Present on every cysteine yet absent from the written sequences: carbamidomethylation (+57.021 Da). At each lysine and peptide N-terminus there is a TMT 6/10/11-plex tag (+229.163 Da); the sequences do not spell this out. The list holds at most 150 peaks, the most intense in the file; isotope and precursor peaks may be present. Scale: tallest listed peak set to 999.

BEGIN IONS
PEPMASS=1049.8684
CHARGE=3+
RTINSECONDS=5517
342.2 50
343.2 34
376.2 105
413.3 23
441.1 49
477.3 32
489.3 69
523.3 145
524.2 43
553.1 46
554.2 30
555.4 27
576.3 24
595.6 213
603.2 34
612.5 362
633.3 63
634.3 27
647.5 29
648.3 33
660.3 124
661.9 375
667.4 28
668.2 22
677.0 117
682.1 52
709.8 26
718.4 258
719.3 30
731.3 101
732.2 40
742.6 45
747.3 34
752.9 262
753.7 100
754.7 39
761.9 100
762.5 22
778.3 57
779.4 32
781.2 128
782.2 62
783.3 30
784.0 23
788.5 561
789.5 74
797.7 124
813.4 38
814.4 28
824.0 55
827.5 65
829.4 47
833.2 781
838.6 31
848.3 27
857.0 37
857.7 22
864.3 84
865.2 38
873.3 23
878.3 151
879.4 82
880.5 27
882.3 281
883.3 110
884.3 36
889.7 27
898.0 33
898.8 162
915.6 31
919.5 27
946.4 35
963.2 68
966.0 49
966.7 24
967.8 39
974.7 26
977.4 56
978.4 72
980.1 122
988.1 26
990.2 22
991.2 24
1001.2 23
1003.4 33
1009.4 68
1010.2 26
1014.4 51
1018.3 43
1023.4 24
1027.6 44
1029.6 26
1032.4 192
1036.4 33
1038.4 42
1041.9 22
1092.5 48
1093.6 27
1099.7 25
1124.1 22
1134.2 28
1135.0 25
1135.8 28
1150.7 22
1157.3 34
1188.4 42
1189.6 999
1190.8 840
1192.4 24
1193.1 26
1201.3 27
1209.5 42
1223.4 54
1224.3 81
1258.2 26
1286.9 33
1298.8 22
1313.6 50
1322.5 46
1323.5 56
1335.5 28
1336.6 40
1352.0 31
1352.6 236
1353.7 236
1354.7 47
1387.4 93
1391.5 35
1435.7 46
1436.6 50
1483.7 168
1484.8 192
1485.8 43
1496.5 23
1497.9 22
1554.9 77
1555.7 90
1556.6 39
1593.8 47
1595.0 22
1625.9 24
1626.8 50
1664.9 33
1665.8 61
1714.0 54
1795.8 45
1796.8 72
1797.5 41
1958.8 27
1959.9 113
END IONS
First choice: HGEEVTPEDVLSAAMYPDVFAHFK - near certain
Molecular formula: C138[13C]8H217N31[15N]2O42S
Mass error: +1.4 ppm
Share of listed intensity explained: 66%
Bonds covered: 19 of 23
Protein: Pyruvate carboxylase, mitochondrial (PC, P11498)
Protein positions: 998-1021
Taxon: Homo sapiens
Precursor neutral mass: 3146.583 Da
Matched peaks:
1189.6,y8
1190.8,y8 13C
833.2,b14^2
788.5,b13-H2O^2
661.9,b10^2
612.5,b9^2
882.3,b6
752.9,b12-H2O^2
718.4,b11^2
1353.7,y22-H2O^2
1352.6,y9
595.6,y8^2
1484.8,y10 13C
1483.7,y10
898.8,b15^2
878.3,y5
523.3,y2
781.2,b5
797.7,b13^2
660.3,y3
980.1,b16^2
677.0,y9^2
883.3,b6 13C
376.2,y1
731.3,y4
761.9,b12^2
864.3,b6-H2O
879.4,y5 13C
782.2,b5 13C
977.4,y6
1223.4,b9
682.1,b4
1436.6,b11 13C
1092.5,y7
1593.8,b13
1435.7,b11
1322.5,b10
553.1,b3
1795.8,b15
524.2,y2 13C
732.2,y4 13C
865.2,b6-H2O 13C
813.4,y12^2
1664.9,b14
1093.6,y7 13C
1958.8,b16
1595.0,b13 13C

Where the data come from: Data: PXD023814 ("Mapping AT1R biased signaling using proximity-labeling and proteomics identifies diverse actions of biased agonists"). In terms of species, the sample is from Homo sapiens. Digest: trypsin. Tandem mass spectra were obtained by CID. The fragment scans are low resolution (about ±0.5 m/z).